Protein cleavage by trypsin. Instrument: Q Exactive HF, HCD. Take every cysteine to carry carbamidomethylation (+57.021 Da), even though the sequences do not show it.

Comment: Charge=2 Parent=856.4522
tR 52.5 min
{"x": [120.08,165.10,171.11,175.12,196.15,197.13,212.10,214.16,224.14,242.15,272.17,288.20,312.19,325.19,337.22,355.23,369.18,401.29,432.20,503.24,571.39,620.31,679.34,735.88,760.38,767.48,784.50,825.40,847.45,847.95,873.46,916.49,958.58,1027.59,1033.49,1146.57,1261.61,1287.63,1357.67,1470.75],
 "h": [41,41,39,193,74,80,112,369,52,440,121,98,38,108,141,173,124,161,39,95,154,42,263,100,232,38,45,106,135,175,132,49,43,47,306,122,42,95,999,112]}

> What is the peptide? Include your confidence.
QILPNLCLGTVACPR
Conf.: confident, 99%

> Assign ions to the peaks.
[(175.12, "y1 +R"), (272.17, "y2 +P"), (432.20, "y3 +C"), (503.24, "y4 +A"), (760.38, "y7 +GTV"), (873.46, "y8 +L"), (1033.49, "y9 +C"), (1146.57, "y10 +L"), (1357.67, "y12 +PN"), (679.34, "y12^2+"), (1470.75, "y13 +L"), (735.88, "y13^2+"), (242.15, "b2 +QI"), (355.23, "b3 +L"), (224.14, "b2-H2O"), (337.22, "b3-H2O"), (214.16, "a2"), (847.45, "precursor-H2O^2+"), (171.11, "int LG"), (212.10, "int PN"), (325.19, "int LPN"), (847.95, "precursor-H2O^2+ isotope")]

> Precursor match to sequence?
That is an error of -0.6 ppm, since the calculated m/z is 856.4527.